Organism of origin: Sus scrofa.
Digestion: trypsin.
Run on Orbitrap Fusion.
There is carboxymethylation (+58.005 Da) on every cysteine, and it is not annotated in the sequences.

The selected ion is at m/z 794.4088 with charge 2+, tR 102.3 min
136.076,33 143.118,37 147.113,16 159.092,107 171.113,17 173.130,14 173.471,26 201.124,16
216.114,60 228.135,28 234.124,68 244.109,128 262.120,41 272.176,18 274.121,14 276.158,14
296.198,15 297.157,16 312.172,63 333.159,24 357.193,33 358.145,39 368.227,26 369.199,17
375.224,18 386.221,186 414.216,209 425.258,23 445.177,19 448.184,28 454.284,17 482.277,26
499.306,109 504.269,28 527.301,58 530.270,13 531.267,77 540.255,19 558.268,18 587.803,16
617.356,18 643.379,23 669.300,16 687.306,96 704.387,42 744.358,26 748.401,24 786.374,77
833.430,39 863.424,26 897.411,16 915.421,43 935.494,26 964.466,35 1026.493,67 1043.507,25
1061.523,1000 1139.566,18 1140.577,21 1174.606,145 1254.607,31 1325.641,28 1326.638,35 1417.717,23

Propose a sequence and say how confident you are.
1. GIGWIPMESLEVEK (high)

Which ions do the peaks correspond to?
a2+ 143.118, y1+ 147.113, W immonium 159.092, b2+ 171.113, SL-CO internal 173.130, SL internal 201.124, GW-CO internal 216.114, b3+ 228.135, GW internal 244.109, y2+ 276.158, IGW internal 357.193, PME internal 358.145, y3+ 375.224, a4+ 386.221, b4+ 414.216, PMES internal 445.177, a5+ 499.306, y4+ 504.269, b5+ 527.301, y9++ 531.267, y10++ 587.803, y5+ 617.356, PMESLE internal 687.306, y6+ 704.387, y7+ 833.430, y8+ 964.466, y9-H2O+ 1043.507, y9+ 1061.523, y10+ 1174.606, y12+ 1417.717

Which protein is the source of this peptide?
Nebulin isoform 3 (A0A481BBQ7), residues 1661 to 1674; number of other genes with the same peptide: 30.

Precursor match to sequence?
Calculated m/z 794.4080 implies an error of +1.0 ppm.

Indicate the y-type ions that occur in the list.
y1, y2, y3, y4, y5, y6, y7, y8, y9, y10 and y12.

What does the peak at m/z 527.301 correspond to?
m/z 527.301 is labelled b5+, which refers to the first 5 residues (GIGWI), charge 1+.